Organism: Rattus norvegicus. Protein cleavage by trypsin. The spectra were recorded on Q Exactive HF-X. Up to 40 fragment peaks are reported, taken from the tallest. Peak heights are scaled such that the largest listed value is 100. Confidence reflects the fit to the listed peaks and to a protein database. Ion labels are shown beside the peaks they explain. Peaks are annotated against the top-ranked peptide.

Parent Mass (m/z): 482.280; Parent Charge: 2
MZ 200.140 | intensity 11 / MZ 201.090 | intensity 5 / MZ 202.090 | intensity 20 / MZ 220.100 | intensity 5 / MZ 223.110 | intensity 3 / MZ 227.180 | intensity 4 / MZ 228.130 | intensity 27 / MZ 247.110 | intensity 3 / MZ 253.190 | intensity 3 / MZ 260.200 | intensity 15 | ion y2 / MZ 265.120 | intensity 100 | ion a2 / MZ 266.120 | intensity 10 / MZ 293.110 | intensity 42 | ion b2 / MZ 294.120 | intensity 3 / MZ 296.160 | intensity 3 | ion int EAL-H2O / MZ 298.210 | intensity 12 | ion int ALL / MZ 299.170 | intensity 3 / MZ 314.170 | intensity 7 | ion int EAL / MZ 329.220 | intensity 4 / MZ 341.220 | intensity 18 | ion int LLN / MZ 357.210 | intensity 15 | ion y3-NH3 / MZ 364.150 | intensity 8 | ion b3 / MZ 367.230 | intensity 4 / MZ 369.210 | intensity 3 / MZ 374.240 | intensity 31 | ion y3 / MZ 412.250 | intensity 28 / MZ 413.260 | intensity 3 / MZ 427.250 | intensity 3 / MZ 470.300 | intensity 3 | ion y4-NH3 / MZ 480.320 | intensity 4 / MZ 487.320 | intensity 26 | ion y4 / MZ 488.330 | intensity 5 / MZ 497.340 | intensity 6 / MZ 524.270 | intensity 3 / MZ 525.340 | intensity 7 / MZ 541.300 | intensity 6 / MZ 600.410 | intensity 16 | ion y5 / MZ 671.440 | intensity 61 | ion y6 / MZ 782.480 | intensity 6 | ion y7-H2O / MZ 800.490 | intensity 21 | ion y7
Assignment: YEALLNIK
Estimated probability: 99%
Chemical formula: C45H74N10O13; Monoisotopic mass: 962.5437 Da; Cleavages seen: 6 of 7; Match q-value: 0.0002; From protein: Keratin, type I cytoskeletal 18 (Krt18, Q5BJY9); Protein's organism: Rattus norvegicus; Measured neutral mass: 962.545 Da; Termini: one end was not made by the enzyme